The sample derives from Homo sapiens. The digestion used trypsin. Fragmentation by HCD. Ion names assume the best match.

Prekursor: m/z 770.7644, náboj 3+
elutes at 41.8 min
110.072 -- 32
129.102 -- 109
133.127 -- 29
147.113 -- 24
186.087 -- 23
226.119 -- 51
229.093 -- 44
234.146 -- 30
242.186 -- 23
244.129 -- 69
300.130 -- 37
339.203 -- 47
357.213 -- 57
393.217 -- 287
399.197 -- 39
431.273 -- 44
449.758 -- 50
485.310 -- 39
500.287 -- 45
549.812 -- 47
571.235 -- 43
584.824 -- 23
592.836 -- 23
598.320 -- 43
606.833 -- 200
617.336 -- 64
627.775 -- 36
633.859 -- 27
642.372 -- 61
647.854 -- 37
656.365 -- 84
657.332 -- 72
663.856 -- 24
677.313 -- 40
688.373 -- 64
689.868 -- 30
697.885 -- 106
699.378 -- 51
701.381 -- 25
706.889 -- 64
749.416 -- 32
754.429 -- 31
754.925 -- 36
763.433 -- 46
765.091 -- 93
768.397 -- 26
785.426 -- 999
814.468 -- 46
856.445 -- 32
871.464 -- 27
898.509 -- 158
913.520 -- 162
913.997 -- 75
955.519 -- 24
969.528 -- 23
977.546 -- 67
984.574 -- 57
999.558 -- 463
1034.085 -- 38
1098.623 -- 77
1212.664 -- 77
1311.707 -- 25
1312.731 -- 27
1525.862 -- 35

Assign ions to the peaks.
{"147.113": "y1 +K", "431.273": "y3 +QR", "617.336": "y5 +GE", "688.373": "y6 +A", "785.426": "y7 +P", "393.217": "y7^2", "898.509": "y8 +L", "449.758": "y8^2", "999.558": "y9 +T", "500.287": "y9^2", "663.856": "y12^2 +NNV", "699.378": "y13^2 +A", "977.546": "y18^2", "1034.085": "y19^2 +L", "244.129": "b2 +DK", "357.213": "b3 +L", "485.310": "b4 +K", "701.381": "b6 +SE", "814.468": "b7 +L", "984.574": "b9 +VA", "1098.623": "b10 +N", "549.812": "b10^2", "1212.664": "b11 +N", "606.833": "b11^2", "656.365": "b12^2 +V", "706.889": "b13^2 +T", "1525.862": "b14 +L", "763.433": "b14^2", "129.102": "y1-18", "768.397": "y7-17", "226.119": "b2-18", "339.203": "b3-18", "598.320": "b11-17^2", "647.854": "b12-17^2", "697.885": "b13-18^2", "754.429": "b14-18^2", "754.925": "b14-17^2", "765.091": "parent-17^3", "186.087": "internal AN", "229.093": "internal NN", "242.186": "internal KL", "300.130": "internal ANN", "399.197": "internal VANN"}

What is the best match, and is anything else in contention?
DKLKSELVANNVTLPAGEQRK (0.99)

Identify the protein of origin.
Lamina-associated polypeptide 2, isoform alpha (TMPO, P42166), residues 14 to 34.

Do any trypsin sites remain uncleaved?
The number of missed sites is 3: after K2, K4 and R20.

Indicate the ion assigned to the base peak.
The signal at m/z 785.426 is annotated y7: the last 7 residues (PAGEQRK), charge 1+.